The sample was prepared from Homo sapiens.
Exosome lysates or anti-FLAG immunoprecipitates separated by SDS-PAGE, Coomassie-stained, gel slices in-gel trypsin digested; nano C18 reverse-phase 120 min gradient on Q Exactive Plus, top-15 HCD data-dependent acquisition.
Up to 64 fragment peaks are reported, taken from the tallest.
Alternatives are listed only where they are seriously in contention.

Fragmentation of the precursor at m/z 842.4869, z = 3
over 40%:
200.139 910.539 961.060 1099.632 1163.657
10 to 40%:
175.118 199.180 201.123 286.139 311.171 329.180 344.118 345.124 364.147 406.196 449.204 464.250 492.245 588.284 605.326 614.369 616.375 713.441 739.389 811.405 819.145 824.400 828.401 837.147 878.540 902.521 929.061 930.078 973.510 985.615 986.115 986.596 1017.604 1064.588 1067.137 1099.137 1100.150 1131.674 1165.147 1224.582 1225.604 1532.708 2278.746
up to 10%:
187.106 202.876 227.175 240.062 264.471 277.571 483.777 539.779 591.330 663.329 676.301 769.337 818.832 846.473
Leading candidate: not identified
Measured neutral mass: 2524.439 Da